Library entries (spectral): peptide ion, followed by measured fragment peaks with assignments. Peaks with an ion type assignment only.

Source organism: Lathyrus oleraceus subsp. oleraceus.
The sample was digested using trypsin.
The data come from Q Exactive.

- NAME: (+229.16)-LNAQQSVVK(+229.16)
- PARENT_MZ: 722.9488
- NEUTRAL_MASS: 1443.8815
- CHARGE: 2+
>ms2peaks
[230.170,100.0] <intact tag>
[315.259,18.9] <a_1>
[343.254,21.0] <b_1>
[376.275,46.6] <y_1>
[429.302,5.7] <a_2>
[457.297,31.1] <b_2>
[475.344,24.7] <y_2>
[500.339,13.3] <a_3>
[528.335,15.4] <b_3>
[574.411,8.3] <y_3>
[628.395,7.0] <a_4>
[656.393,23.5] <b_4>
[661.445,18.4] <y_4>
[756.459,4.5] <a_5>
[771.490,4.0] <y_5-H2O>
[772.481,3.9] <y_5-NH3>
[784.448,20.5] <b_5>
[789.505,9.0] <y_5>
[843.486,9.1] <a_6>
[853.472,7.5] <b_6-H2O>
[871.487,28.2] <b_6>
[900.531,4.0] <y_6-NH3>
[942.559,7.5] <a_7>
[952.541,7.3] <b_7-H2O>
[970.553,8.9] <b_7>
[1069.621,6.7] <b_8>
[1102.642,6.9] <y_8>
[1444.888,62.4] <prec>
Est. probability: 99%

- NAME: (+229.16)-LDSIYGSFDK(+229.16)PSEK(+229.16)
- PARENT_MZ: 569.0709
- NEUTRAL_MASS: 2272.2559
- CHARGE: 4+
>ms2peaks
[120.081,18.3] <Imm-F>
[136.076,83.3] <Imm-Y>
[207.113,6.7] <SF-CO internal>
[221.092,5.4] <YG internal>
[230.170,100.0] <intact tag>
[235.108,2.8] <SF internal>
[263.102,2.5] <FD internal>
[315.259,5.3] <a_1>
[343.254,12.0] <b_1>
[376.275,25.0] <y_1>
[458.281,64.3] <b_2>
[473.292,9.2] <DK(+229.16) internal>
[505.318,9.7] <y_2>
[517.318,22.8] <a_3>
[527.302,14.6] <b_3-H2O>
[545.313,92.7] <b_3>
[592.350,22.5] <y_3>
[620.360,2.5] <FDK(+229.16) internal>
[630.402,32.4] <a_4>
[640.385,5.7] <b_4-H2O>
[658.397,47.4] <b_4>
[671.391,3.7] <y_4-H2O>
[689.402,49.7] <y_4>
[793.466,2.9] <a_5>
[821.459,5.6] <b_5>
[878.481,6.3] <b_6>
[947.505,2.4] <b_7-H2O>
[1046.661,48.7] <y_5>
[1161.687,14.4] <y_6>
[1308.753,10.4] <y_7>
[1395.788,7.4] <y_8>
[1434.797,5.8] <y_9-H2O>
[1452.811,16.3] <y_9>
[1615.877,4.9] <y_10>
Est. probability: 99%

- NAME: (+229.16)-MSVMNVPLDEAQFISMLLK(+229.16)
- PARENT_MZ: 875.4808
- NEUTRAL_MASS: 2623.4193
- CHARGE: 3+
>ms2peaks
[120.081,7.6] <Imm-F>
[183.149,10.1] <PL-CO internal>
[200.103,4.7] <AQ internal>
[211.144,4.9] <PL internal>
[219.080,3.4] <SM internal>
[229.118,2.2] <LD internal>
[230.170,19.3] <intact tag>
[245.077,9.6] <DE internal>
[316.114,5.7] <DEA internal>
[326.171,24.2] <PLD internal>
[347.170,2.4] <AQF internal>
[358.161,3.7] <LDE internal>
[361.209,6.1] <b_1>
[376.275,51.0] <y_1>
[448.244,11.2] <b_2>
[455.214,23.6] <PLDE internal>
[489.360,32.4] <y_2>
[519.315,6.6] <a_3>
[526.252,5.2] <PLDEA internal>
[529.301,3.8] <b_3-H2O>
[547.311,20.3] <b_3>
[602.445,20.1] <y_3>
[650.359,3.9] <a_4>
[654.309,7.4] <PLDEAQ internal>
[678.350,25.0] <b_4>
[733.485,12.9] <y_4>
[764.400,9.1] <a_5>
[792.395,100.0] <b_5>
[820.515,22.5] <y_5>
[863.471,13.7] <a_6>
[891.462,97.7] <b_6>
[933.605,11.8] <y_6>
[1101.600,5.1] <b_8>
[1416.703,4.2] <b_11>
Est. probability: 99%

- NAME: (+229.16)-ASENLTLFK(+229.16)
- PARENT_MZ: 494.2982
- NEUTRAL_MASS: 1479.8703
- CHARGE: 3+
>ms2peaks
[120.081,21.7] <Imm-F>
[187.144,11.9] <LT-CO internal>
[215.139,1.7] <LT internal>
[230.170,35.2] <intact tag>
[273.212,8.1] <a_1>
[301.207,16.9] <b_1>
[360.244,4.4] <a_2>
[370.228,6.3] <b_2-H2O>
[376.275,48.7] <y_1>
[388.239,21.2] <b_2>
[489.287,16.0] <a_3>
[499.271,2.1] <b_3-H2O>
[517.282,45.4] <b_3>
[523.344,74.3] <y_2>
[603.330,21.3] <a_4>
[613.312,2.7] <b_4-H2O>
[614.301,1.6] <b_4-NH3>
[631.325,100.0] <b_4>
[636.428,24.3] <y_3>
[716.413,13.9] <a_5>
[737.476,7.5] <y_4>
[744.408,15.8] <b_5>
[817.461,2.3] <a_6>
[827.446,17.7] <b_6-H2O>
[845.453,7.2] <b_6>
Est. probability: 99%

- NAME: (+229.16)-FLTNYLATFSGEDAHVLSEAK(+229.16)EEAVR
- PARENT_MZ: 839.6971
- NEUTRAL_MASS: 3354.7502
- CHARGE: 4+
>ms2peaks
[110.072,33.5] <Imm-H>
[120.081,32.3] <Imm-F>
[136.076,61.5] <Imm-Y>
[175.119,16.4] <y_1>
[187.071,3.6] <GE internal>
[209.103,9.3] <AH internal>
[221.128,7.2] <TF-CO internal>
[230.170,45.0] <intact tag>
[249.123,3.7] <TF internal>
[324.130,3.8] <DAH internal>
[345.224,7.2] <y_3>
[349.243,4.7] <a_1>
[377.238,17.6] <b_1>
[474.266,7.2] <y_4>
[490.323,17.9] <b_2>
[573.360,6.6] <b_3-H2O>
[591.370,22.4] <b_3>
[616.352,3.5] <K(+229.16)EE internal>
[687.398,9.9] <b_4-H2O>
[705.413,100.0] <b_4>
[868.476,94.9] <b_5>
[981.561,15.0] <b_6>
[1028.527,12.0] <y_17^2+>
[1031.608,14.0] <y_7>
[1052.601,10.7] <b_7>
[1135.636,3.9] <b_8-H2O>
[1160.647,4.5] <y_8>
[1247.681,25.5] <y_9>
[1343.748,4.4] <y_10-NH3>
[1360.766,50.5] <y_10>
[1459.827,30.3] <y_11>
[1596.892,26.5] <y_12>
[1667.926,27.2] <y_13>
[2203.112,6.2] <y_18>
Est. probability: 99%